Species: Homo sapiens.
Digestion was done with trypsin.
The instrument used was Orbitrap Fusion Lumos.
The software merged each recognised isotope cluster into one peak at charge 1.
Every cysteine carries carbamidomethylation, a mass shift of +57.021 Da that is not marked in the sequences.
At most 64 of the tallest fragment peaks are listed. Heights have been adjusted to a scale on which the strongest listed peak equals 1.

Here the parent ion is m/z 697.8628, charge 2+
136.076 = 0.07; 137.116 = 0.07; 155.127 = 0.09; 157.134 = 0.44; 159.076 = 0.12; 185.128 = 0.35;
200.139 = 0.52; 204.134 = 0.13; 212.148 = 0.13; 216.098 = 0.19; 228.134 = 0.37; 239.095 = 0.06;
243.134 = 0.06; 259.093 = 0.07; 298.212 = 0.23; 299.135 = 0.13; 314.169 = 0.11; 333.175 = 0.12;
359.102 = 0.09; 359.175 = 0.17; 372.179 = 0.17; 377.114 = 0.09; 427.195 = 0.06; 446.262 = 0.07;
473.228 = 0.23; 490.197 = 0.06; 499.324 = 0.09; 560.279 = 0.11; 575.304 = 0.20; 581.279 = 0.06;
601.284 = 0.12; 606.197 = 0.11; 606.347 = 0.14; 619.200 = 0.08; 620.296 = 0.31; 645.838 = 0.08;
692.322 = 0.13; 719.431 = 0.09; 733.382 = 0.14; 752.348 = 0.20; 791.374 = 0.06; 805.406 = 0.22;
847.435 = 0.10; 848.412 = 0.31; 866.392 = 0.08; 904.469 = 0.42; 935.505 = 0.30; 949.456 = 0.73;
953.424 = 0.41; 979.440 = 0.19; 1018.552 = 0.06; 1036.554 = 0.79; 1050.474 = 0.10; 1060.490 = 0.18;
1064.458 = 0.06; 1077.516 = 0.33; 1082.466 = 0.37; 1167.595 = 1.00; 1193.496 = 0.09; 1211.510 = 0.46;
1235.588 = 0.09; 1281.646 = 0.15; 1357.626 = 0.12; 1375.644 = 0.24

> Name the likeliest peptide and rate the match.
NLMTSEIHNTVK[+8.0142]
Certainty: secure
Not ruled out: nothing close

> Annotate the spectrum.
137.12 y1-H2O; 155.13 y1; 200.14 a2; 228.13 b2; 359.18 b3; 606.35 y5; 719.43 y6; 935.51 y8; 1018.55 y9-H2O; 1036.55 y9; 1167.60 y10

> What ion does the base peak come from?
At m/z 1167.595 the ion is y10, which denotes the last 10 residues (MTSEIHNTVK), charge 1+.

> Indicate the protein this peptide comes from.
Centromere/kinetochore protein zw10 homolog (ZW10, O43264), residues 413 to 424.

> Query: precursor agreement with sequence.
Calculated m/z 697.8630 implies an error of -0.3 ppm.